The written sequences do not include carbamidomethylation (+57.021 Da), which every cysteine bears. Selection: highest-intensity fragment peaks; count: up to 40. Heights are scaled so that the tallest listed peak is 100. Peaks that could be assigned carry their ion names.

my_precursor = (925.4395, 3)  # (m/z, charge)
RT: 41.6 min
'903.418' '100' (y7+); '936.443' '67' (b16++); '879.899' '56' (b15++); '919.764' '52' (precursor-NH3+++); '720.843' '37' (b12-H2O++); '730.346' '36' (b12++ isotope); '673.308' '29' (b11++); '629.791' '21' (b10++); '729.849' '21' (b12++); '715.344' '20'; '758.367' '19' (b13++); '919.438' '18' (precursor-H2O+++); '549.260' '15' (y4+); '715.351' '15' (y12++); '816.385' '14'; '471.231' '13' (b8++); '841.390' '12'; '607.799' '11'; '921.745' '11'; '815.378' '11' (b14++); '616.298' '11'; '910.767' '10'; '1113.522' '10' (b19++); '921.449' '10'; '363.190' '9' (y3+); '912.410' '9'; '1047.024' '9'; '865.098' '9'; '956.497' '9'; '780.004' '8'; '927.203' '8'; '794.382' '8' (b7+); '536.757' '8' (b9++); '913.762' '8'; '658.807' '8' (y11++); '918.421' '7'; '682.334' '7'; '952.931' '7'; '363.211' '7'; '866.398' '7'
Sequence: DRNHASIFMWSIGNEIPEQWSEK, high, 99%
Modified residues: none; Cleavages seen: 12 of 22; Stretches of unproven order: D1-I7, P17-Q19, S21-K23

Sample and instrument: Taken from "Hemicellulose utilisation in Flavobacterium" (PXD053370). Sample source (organism): Flavobacterium sp. F52. Conditions of this sample: strain: DSM2064 (UW101); material: whole cells; medium: minimal A medium with xyloglucan. The proteins had been digested by trypsin. The mass spectrometer used for acquisition was Orbitrap Fusion.